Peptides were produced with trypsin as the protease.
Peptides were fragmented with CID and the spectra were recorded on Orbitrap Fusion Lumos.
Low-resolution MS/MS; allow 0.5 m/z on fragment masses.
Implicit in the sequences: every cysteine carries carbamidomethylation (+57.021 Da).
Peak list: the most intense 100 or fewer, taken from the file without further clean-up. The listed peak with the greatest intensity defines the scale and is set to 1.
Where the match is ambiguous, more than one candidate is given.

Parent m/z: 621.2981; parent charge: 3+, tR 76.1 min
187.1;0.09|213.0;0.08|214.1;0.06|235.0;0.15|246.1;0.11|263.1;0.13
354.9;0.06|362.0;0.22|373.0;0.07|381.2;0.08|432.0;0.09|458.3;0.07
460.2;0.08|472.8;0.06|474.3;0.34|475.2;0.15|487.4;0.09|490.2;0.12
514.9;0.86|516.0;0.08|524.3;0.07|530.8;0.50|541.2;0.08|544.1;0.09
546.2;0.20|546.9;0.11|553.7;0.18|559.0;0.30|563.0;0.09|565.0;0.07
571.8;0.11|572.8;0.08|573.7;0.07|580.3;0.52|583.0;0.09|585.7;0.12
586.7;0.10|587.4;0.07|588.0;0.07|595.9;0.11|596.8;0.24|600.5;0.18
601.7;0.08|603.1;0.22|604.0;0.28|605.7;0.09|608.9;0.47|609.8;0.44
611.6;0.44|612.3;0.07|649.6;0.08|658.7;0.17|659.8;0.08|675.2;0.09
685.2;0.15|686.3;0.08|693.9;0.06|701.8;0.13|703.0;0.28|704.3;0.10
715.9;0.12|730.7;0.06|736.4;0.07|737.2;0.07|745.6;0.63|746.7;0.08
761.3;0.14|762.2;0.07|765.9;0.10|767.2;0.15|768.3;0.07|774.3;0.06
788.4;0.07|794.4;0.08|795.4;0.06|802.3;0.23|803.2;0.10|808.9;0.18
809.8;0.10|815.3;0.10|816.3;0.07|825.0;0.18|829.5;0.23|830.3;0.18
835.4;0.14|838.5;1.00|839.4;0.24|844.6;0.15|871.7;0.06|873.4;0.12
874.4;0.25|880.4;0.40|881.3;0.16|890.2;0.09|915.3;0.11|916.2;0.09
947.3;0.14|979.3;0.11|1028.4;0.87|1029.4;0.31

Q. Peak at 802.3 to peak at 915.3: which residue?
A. With a residue mass of 113.1, leucine or isoleucine (L/I) matches the gap of 113.0.

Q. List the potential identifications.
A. GEWSSGVVLGESQNWAR (0.99)

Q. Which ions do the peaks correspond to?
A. 838.5: y15²⁺; 745.6: y14²⁺; 580.3: y10²⁺; 530.8: y9²⁺; 474.3: y8²⁺; 604.0: b6; 802.3: b8; 546.2: y4; 808.9: b15²⁺; 658.7: b13²⁺ or y12²⁺; 685.2: b7-H2O; 947.3: y8; 761.3: y6; 701.8: y13²⁺; 715.9: b14²⁺; 246.1: y2; 915.3: b9; 803.2: b8 M+1; 187.1: b2 or b3²⁺; 432.0: y3; 890.2: y7; 460.2: b4; 686.3: b7-H2O M+1; 373.0: b3; 458.3: b9²⁺; 762.2: y6 M+1; 354.9: b3-H2O

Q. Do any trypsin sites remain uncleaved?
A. Missed sites: 0.

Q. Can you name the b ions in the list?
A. b3, b4, b6, b8, b9, b14 and b15.